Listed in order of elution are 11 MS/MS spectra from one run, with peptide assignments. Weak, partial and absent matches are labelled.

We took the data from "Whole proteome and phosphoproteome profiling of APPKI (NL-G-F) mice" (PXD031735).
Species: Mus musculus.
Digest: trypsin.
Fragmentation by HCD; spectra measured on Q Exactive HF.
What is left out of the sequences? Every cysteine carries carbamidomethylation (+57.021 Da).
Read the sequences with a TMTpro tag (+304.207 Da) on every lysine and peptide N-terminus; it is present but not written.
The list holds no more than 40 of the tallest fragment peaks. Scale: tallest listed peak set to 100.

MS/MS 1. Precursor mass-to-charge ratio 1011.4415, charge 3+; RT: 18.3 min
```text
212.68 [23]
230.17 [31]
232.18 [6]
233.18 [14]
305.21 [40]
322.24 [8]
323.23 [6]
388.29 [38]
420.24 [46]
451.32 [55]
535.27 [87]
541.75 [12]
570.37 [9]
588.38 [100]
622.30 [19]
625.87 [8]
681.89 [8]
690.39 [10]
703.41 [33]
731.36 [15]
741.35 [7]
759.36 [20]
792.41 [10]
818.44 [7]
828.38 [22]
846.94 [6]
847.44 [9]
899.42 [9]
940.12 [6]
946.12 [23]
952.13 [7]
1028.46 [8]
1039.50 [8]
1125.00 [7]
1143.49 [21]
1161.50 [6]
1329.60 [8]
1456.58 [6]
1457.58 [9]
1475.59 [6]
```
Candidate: DDSHS(ph)AEDS(ph)EDEKDDHK via the M+1 peak (very high)
Bonds covered: 10 of 16 | Source protein: Nuclear ubiquitous casein and cyclin-dependent kinase substrate 1 (Nucks1, Q80XU3) | Order taken from the database: S5-D11
Fragment assignments: {"y2": 588.38, "b2": 535.27, "y1": 451.32, "b1": 420.24, "tag ion": 305.21, "y3": 703.41, "b5-H3PO4": 828.38, "b8-H3PO4": 1143.49, "b4": 759.36, "b3": 622.30, "a4": 731.36, "y6++": 690.39, "int DEKD": 792.41, "b6-H3PO4": 899.42, "y9-H3PO4++ M+1": 847.44, "y2-H2O": 570.37, "b7-H3PO4": 1028.46, "y5++": 625.87, "y4": 818.44, "b4-H2O": 741.35, "y9-H3PO4++": 846.94}

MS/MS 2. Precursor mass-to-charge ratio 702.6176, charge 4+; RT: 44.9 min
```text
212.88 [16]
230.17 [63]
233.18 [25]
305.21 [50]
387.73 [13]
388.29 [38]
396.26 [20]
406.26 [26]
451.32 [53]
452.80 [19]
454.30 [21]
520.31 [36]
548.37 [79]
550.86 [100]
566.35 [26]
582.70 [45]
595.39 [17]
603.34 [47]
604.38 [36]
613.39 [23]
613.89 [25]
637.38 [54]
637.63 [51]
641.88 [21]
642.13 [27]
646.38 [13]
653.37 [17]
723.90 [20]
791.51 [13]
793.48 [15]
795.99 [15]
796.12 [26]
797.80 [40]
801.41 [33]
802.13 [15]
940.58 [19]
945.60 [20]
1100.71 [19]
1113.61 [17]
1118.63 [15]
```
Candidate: TNT(ph)M(ox)N(deam)GS(ph)KSPVISRPK via the M+1 peak (moderate); TNT(ph)M(ox)NGSKS(ph)PVISRPK via the M+2 peak (very low)
Source protein: Protein enabled homolog (Enah, Q03173)
Fragment assignments, assuming the first: {"y7++": 550.86, "y2": 548.37, "y1": 451.32, "tag ion": 305.21, "b3-H3PO4": 603.34, "b2": 520.31, "b1": 406.26, "y4++": 396.26, "y5++": 452.80, "y7": 1100.71, "y4": 791.51}

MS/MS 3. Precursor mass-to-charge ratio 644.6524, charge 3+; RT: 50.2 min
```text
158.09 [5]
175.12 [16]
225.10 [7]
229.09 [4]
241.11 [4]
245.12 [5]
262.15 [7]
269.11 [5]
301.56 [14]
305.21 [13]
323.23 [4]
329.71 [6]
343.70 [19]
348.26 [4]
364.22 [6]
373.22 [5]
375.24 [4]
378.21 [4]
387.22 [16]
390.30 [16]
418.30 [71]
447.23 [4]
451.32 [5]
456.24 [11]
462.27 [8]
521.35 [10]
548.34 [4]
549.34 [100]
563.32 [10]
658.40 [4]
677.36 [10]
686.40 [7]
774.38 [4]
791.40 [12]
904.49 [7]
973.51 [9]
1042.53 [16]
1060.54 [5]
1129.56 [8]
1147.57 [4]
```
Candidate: LMHSSS(ph)LNNTSISR via the M+1 peak (moderate); LMHSS(ph)SLNNTSISR via the M+1 peak (very low)
Source protein: Phosphodiesterase (Pde4b, B1AWC9)
Fragment assignments, assuming the first: {"b2": 549.34, "b1": 418.30, "b3++": 343.70, "b4++": 387.22, "a1": 390.30, "y1": 175.12, "tag ion": 305.21, "y7": 791.40, "a2": 521.35, "y6": 677.36, "y5": 563.32, "y9-H3PO4": 973.51, "y4": 462.27, "b3": 686.40, "int HS": 225.10, "y2": 262.15, "y8": 904.49, "int MH": 269.11, "y10-H3PO4": 1060.54, "y2-NH3": 245.12, "y1-NH3": 158.09, "int MH-CO": 241.11, "y7-NH3": 774.38, "b4-H2O++": 378.21, "a3": 658.40, "y11-H3PO4": 1147.57, "y3": 375.24, "int NN": 229.09}

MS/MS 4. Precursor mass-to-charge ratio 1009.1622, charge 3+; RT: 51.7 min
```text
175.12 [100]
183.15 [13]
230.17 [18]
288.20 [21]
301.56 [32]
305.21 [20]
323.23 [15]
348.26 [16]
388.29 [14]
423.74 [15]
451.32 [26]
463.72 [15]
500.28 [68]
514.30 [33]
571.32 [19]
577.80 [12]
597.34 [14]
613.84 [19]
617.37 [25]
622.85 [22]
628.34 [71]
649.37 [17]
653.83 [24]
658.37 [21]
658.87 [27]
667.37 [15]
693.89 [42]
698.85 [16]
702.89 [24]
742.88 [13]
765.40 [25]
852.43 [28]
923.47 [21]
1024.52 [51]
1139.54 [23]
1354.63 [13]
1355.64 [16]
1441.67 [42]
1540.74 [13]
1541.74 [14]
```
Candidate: SRS(ph)QTPLSTAAVSSQDTASHGAPLDR via the M+1 peak (very low); S(ph)RSQTPLSTAAVSSQDTASHGAPLDR via the M+1 peak (very low); SRSQT(ph)PLSTAAVSSQDTASHGAPLDR via the M+1 peak (very low)
Source protein: Regulating synaptic membrane exocytosis protein 1 (Rims1, Q99NE5)
Fragment assignments, assuming the first: {"y1": 175.12, "y6": 628.34, "y4": 500.28, "y10": 1024.52, "y14": 1441.67, "b11-H3PO4++": 693.89, "y8": 852.43, "b10-H3PO4++ M+1": 658.87, "y7": 765.40, "b3-H3PO4": 617.37, "y11": 1139.54, "b9-H3PO4++": 622.85, "y9": 923.47, "b10-H3PO4++": 658.37, "tag ion": 305.21, "y5": 571.32, "y13 M+1": 1355.64, "b5-H3PO4++": 423.74, "b5-H2O++": 463.72, "y15 M+1": 1541.74, "b11++": 742.88, "y13": 1354.63, "y15": 1540.74, "b7++": 577.80}

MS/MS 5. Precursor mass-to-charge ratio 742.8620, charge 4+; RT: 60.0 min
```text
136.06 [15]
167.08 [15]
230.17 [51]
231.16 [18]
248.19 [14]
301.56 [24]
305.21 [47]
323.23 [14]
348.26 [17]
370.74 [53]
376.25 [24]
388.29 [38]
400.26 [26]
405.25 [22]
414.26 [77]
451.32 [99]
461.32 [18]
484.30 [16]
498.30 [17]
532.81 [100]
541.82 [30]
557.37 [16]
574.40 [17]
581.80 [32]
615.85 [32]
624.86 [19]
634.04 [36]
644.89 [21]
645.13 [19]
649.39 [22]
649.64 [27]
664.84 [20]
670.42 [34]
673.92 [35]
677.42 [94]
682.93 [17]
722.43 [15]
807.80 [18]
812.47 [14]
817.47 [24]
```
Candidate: RLPS(ph)SPAS(ph)PS(ph)PKGT(ph)PEK (low); RLPSS(ph)PAS(ph)PS(ph)PKGT(ph)PEK (very low)
Fragment assignments, assuming the first: {"y1": 451.32, "y3": 677.42, "b5-H3PO4++": 414.26, "b4-H3PO4++": 370.74, "tag ion": 305.21, "y7-H3PO4++": 673.92, "b8-H3PO4++": 581.80, "y11+++": 649.64, "y5-H3PO4": 817.47, "b1++": 231.16, "b1": 461.32, "b2": 574.40, "b7-H3PO4++": 498.30, "b2-NH3": 557.37}

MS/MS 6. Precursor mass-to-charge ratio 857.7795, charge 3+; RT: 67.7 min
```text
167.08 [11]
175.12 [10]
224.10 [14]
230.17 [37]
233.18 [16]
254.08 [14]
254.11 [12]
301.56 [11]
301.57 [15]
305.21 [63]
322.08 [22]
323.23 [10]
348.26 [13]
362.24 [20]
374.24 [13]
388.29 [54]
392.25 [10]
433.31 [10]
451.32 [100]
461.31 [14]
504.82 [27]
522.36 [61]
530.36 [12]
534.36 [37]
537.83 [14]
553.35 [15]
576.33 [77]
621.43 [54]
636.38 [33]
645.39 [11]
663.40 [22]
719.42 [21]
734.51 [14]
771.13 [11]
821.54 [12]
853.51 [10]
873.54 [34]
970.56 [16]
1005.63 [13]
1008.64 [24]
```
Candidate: GVDKPPS(ph)PS(ph)PIEM(ox)K via the M+1 peak (very high)
Bonds covered: 6 of 13 | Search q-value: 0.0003 | Source protein: BCL11 transcription factor A (Bcl11a, Q9QYE3) | Order taken from the database: P6-M13
Fragment assignments: {"y1": 451.32, "b3": 576.33, "tag ion": 305.21, "y2-CH4SO": 534.36, "y5-CH4SO": 873.54, "b7-H3PO4++": 636.38, "b4++": 504.82, "b4": 1008.64, "y3-CH4SO": 663.40, "b1": 362.24, "b5++": 553.35, "b2": 461.31, "int DKP": 645.39, "a2": 433.31}

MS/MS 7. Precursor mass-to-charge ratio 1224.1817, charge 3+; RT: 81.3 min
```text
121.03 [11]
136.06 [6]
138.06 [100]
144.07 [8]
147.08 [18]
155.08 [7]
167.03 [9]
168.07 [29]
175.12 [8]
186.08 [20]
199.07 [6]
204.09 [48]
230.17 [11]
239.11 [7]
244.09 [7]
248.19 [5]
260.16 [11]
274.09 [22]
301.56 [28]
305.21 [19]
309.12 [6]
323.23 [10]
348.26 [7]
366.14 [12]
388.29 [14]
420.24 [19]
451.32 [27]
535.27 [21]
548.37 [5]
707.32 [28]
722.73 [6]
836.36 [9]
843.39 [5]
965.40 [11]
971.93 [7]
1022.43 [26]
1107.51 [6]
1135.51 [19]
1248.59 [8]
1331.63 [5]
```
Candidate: DDGDEEGLLTHS(ph)EEELEHSQDTDAEDGALQ via the M+2 peak (low); DDGDEEGLLT(ph)HSEEELEHSQDTDAEDGALQ via the M+2 peak (very low)
Fragment assignments, assuming the first: {"b4": 707.32, "b7": 1022.43, "b2": 535.27, "b1": 420.24, "b8": 1135.51, "tag ion": 305.21, "y1": 147.08, "b6": 965.40, "y2": 260.16, "b5": 836.36, "b9": 1248.59, "b15-H3PO4++": 971.93, "int DGA": 244.09, "a8": 1107.51, "b10-H2O": 1331.63}

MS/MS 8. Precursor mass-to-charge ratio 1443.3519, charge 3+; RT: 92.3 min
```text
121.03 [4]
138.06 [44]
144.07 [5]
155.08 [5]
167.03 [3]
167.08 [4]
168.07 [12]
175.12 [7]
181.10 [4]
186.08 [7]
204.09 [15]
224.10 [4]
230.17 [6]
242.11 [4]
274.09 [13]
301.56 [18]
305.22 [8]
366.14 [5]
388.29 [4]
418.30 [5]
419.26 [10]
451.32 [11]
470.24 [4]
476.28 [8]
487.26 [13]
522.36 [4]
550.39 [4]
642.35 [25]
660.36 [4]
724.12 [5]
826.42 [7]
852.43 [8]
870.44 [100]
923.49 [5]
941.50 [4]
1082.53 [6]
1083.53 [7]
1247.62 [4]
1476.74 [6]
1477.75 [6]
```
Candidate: LHESEEAFIPDDSSQYRT(ph)PS(ph)PGEQQQVQEVK via the M+1 peak (very low); LHESEEAFIPDDS(ph)SQYRTPS(ph)PGEQQQVQEVK via the M+1 peak (very low); LHESEEAFIPDDSS(ph)QYRTPS(ph)PGEQQQVQEVK via the M+1 peak (very low); LHESEEAFIPDDS(ph)SQYRT(ph)PSPGEQQQVQEVK via the M+1 peak (very low)
Fragment assignments, assuming the first: {"y1": 451.32, "tag ion": 305.22, "b7-H2O M+1": 1083.53, "b7-H2O": 1082.53, "b1": 418.30, "b8": 1247.62, "y2": 550.39}

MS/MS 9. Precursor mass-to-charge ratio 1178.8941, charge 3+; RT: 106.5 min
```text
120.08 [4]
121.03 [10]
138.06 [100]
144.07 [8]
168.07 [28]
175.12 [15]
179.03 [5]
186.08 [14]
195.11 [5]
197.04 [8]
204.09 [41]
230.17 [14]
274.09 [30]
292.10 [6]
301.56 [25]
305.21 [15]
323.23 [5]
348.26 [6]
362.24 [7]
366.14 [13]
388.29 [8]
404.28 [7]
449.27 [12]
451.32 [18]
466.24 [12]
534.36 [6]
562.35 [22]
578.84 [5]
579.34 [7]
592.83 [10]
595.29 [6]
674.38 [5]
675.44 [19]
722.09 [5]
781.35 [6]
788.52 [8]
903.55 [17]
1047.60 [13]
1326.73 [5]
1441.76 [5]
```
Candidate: GSIILDSGHLS(ph)TASSS(ph)DDLKGEEGSFR via the M+1 peak (very low); GSIILDSGHLS(ph)TASS(ph)SDDLKGEEGSFR via the M+1 peak (very low); GSIILDSGHLSTASS(ph)S(ph)DDLKGEEGSFR via the M+1 peak (very low); GSIILDSGHLS(ph)TAS(ph)SSDDLKGEEGSFR via the M+1 peak (very low)
Fragment assignments, assuming the first: {"b3": 562.35, "b4": 675.44, "b6": 903.55, "tag ion": 305.21, "y1": 175.12, "b8": 1047.60, "b2": 449.27, "y4": 466.24, "b9++": 592.83, "b5": 788.52, "b1": 362.24, "y7": 781.35, "y5": 595.29, "a3": 534.36, "y9": 1326.73, "y10": 1441.76, "Imm-F": 120.08}

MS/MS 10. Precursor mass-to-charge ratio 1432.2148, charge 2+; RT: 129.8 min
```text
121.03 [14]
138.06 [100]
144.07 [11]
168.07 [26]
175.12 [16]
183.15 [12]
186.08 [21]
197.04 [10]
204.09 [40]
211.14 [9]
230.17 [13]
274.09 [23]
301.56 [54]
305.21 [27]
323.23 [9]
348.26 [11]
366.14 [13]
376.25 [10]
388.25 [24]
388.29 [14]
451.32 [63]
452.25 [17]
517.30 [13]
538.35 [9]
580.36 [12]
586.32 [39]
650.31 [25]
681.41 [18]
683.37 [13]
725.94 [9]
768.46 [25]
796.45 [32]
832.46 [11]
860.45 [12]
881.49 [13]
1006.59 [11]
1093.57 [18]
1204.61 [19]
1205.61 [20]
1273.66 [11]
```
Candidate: M(ox)ES(ph)PIPILPLPT(ph)PDAETEK via the M+1 peak (very high)
Bonds covered: 6 of 18 | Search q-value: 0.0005 | Order taken from the database: E2-T12, P13-D14, A15-E16
Fragment assignments: {"y1": 451.32, "tag ion": 305.21, "b3-H3PO4": 650.31, "y3": 681.41, "y7": 1093.57, "b1": 452.25, "y5": 881.49, "b2-CH4SO": 517.30, "b5-H3PO4": 860.45, "y2": 580.36, "y9-H3PO4": 1273.66}

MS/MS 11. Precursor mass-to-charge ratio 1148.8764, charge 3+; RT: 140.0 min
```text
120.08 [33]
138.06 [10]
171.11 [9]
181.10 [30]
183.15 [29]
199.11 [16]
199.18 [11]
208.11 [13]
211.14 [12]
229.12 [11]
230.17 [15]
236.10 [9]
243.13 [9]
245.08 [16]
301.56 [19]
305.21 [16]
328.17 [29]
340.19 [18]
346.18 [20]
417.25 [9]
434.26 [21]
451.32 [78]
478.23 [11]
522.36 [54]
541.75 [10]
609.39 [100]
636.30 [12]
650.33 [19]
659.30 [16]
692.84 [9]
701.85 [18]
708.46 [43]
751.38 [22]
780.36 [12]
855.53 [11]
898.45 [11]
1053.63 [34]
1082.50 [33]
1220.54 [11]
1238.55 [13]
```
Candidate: ESETFS(ph)DSS(ph)PIEIIDEFPTFVSAK via the M+1 peak (moderate); ESETFS(ph)DS(ph)SPIEIIDEFPTFVSAK via the M+1 peak (very low)
Source protein: Reticulon-4 (Rtn4, Q99P72)
Fragment assignments, assuming the first: {"y3": 609.39, "y1": 451.32, "y2": 522.36, "y4": 708.46, "y7": 1053.63, "b7-H3PO4": 1082.50, "Imm-F": 120.08, "int PT-H2O": 181.10, "int PI-CO": 183.15, "int FPT-H2O": 328.17, "b4": 751.38, "b1": 434.26, "int FPT": 346.18, "b3": 650.33, "int PIE": 340.19, "int DE": 245.08, "tag ion": 305.21, "int PT": 199.11, "int PI": 211.14, "y5": 855.53, "int ID": 229.12, "b5": 898.45, "int IE": 243.13, "int PT-CO": 171.11}